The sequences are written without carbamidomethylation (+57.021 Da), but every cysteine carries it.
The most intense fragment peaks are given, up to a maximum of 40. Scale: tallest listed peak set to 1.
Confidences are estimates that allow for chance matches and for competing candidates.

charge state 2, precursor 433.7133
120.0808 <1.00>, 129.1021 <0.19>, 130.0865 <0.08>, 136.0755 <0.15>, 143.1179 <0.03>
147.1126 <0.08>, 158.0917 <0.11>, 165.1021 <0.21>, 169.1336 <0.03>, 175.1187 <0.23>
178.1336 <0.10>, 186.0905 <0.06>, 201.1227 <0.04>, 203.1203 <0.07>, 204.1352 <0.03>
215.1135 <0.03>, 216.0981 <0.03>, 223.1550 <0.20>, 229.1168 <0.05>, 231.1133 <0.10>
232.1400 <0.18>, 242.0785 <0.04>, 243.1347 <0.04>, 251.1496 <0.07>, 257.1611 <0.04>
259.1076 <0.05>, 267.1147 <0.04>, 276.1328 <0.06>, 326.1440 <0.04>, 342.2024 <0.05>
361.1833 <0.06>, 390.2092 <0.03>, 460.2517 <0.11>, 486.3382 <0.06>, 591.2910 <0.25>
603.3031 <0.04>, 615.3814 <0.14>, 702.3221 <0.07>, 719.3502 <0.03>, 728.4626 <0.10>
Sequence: FQMVEGR
Conf.: 99%
Modifications: none; Formula: C37H59N11O11S; Mass error: +0.5 ppm; Intensity explained: 53%; Bond coverage: 6 of 6; Source protein: Phosphofructokinase (fruK, B4F1M5); Position in protein: 83-89; Species: Proteus mirabilis; Measured neutral mass: 865.412 Da; Stretches of unproven order: none
Annotated peaks:
ion	m/z
imm F	120.0808
y1-NH3	158.0917
y1	175.1187
int. VE-CO	201.1227
y2-NH3	215.1135
int. VE	229.1168
y2	232.1400
b2-NH3	259.1076
b2	276.1328
y3	361.1833
y4	460.2517
y5	591.2910
y6-NH3	702.3221
y6	719.3502

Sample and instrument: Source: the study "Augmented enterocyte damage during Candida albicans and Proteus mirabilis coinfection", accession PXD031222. Organisms in this study: Candida albicans and Proteus mirabilis HI4320. The peptides result from digestion with trypsin. The instrument in this experiment was Q Exactive HF.